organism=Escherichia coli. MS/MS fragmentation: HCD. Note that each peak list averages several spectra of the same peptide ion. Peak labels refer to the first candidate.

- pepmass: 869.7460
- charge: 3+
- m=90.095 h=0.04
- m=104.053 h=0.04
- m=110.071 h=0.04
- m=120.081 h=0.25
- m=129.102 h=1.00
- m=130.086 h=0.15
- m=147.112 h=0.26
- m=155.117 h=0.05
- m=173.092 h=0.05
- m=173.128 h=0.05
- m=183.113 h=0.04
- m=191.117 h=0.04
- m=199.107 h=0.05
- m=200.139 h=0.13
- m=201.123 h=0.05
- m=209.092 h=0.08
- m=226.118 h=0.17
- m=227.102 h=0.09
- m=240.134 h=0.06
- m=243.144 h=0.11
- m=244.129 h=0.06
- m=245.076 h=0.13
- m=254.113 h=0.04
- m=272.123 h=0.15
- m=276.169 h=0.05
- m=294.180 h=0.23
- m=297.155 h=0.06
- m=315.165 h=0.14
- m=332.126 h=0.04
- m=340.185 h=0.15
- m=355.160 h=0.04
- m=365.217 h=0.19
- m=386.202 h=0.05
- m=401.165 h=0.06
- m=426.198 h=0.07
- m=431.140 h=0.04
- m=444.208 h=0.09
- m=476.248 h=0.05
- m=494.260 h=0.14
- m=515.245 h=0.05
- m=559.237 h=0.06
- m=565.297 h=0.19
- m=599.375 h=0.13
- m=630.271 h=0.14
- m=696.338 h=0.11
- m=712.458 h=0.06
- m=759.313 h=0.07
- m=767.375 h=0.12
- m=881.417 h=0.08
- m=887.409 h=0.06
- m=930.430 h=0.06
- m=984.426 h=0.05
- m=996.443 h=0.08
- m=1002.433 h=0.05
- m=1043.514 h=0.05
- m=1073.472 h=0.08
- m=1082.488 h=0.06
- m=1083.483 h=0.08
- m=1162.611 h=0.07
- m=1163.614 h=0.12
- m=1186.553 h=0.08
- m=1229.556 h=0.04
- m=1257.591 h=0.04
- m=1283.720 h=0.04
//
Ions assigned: 147.11 y1 +K | 294.18 y2 +F | 365.22 y3 +A | 183.11 y3(2+) | 494.26 y4 +E | 565.30 y5 +A | 696.34 y6 +M | 767.38 y7 +A | 881.42 y8 +N | 1082.49 y10 +SN | 1229.56 y11 +F | 129.10 y1-H2O | 130.09 y1-NH3 | 276.17 y2-H2O | 476.25 y4-H2O | 254.11 int. AEA-H2O | 272.12 int. AEA | 297.16 int. TVN-H2O | 315.17 int. TVN | 332.13 int. MAE | 386.20 int. ATVN | 104.05 M immonium | 120.08 F immonium
Match: DAIATVNK(+8)QEDANFSNNAMAEAFK - good
Molecular formula: C104[13C]6H171N29[15N]2O40S
Monoisotopic mass: 2606.2162 Da
Explained intensity: 54%
From protein: Small ribosomal subunit protein bS1 (rpsA, P0AG67)
Location: 529-552
Taxon: Escherichia coli